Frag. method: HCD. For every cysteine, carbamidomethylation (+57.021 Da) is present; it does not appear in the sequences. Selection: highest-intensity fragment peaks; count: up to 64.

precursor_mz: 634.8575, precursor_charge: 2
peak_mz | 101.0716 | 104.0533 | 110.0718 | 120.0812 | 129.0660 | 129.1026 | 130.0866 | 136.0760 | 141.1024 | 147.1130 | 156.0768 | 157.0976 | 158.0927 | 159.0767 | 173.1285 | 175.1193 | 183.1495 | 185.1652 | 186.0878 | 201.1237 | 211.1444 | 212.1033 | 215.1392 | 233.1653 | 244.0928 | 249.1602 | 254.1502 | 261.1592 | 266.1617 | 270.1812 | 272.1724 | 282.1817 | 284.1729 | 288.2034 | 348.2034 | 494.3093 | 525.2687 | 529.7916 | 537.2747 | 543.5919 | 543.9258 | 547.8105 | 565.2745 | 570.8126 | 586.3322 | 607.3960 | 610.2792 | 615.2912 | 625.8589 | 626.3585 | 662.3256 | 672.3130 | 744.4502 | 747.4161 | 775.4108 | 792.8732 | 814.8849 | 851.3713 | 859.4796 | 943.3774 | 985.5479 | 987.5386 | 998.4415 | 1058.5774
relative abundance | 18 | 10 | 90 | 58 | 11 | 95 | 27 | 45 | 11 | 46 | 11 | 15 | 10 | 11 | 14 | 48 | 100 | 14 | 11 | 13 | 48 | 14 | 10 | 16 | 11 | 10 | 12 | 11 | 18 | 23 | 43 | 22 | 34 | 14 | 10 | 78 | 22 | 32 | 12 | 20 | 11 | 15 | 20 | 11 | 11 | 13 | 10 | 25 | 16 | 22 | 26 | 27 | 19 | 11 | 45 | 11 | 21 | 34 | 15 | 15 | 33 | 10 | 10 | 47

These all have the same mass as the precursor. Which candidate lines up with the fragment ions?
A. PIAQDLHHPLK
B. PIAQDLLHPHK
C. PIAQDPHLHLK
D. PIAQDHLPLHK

D.

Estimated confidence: high, 99%
Matched peaks: y1 +K = 147.1130, y2 +H = 284.1729, y4 +PL = 494.3093, y5 +L = 607.3960, y6 +H = 744.4502, y7 +D = 859.4796, y8 +Q = 987.5386, y9 +A = 1058.5774, y9++ = 529.7916, y10++ +I = 586.3322, b2 +PI = 211.1444, b3 +A = 282.1817, b5 +QD = 525.2687, b6 +H = 662.3256, b7 +L = 775.4108, b9 +PL = 985.5479, y1-H2O = 129.1026, y1-NH3 = 130.0866, y2-H2O = 266.1617, a2 = 183.1495, a7 = 747.4161, prec-H2O++ = 625.8589, int. QD = 244.0928, int. HLP = 348.2034, immonium Q = 101.0716, immonium H = 110.0718, prec-H2O++ iso1 = 626.3585